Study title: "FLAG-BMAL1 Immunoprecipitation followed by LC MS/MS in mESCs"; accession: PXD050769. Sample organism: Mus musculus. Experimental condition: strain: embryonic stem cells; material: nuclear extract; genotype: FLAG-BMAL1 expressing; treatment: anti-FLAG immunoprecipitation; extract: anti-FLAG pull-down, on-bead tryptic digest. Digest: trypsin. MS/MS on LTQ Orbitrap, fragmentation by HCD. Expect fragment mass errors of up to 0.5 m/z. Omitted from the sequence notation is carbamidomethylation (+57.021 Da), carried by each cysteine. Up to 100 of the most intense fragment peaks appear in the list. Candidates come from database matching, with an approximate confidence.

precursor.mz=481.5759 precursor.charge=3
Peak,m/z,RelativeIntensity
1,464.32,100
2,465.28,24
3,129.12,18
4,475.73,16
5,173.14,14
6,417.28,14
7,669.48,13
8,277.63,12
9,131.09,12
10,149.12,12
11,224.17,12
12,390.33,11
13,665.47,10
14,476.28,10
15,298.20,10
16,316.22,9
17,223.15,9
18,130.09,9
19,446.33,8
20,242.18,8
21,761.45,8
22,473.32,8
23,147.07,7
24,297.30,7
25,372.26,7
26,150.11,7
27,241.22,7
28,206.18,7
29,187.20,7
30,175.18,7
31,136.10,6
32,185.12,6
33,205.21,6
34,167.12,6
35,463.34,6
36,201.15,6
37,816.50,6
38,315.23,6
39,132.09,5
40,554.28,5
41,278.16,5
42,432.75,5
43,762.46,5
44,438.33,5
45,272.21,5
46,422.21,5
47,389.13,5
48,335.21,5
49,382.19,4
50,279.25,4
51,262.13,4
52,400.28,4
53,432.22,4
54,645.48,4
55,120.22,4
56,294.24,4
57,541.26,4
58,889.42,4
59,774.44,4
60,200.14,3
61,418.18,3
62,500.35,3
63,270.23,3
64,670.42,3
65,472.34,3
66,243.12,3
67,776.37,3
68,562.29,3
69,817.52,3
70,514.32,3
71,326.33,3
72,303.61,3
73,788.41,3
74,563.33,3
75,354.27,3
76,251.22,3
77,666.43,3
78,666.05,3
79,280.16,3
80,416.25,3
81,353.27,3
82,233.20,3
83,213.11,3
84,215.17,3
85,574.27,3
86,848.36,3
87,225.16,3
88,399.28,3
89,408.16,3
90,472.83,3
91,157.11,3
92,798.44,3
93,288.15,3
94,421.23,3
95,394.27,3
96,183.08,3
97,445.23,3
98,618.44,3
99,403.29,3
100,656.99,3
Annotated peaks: 175.18 y1 +R | 554.28 y4 +HQN | 277.63 y4^2 | 669.48 y5 +N[Deamidated] | 224.17 y5^3 | 798.44 y6 +E | 464.32 y7^2 +E | 665.47 y10^2 +FRV | 131.09 b2^2 +IF | 645.48 b5 +RVE | 774.44 b6 +E | 889.42 b7 +N[Deamidated] | 417.28 y3 or b3 | 475.73 prec-18^3 | 120.22 imm. F | 670.42 y5 M+1
Proposed sequence: IFRVEEN[Deamidated]HQNR
P(correct): 0.98
Also possible: none in contention
Modifications: deamidation on N7
Calculated mass: 1441.7062 Da
Precursor mass error: -0.2 ppm
Explained intensity: 33%
Backbone bonds with an ion: 7 of 10
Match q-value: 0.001
Taxon: Mus musculus
Precursor neutral mass: 1441.706 Da
Order not fixed by the main ion series: R3-V4, H8-N10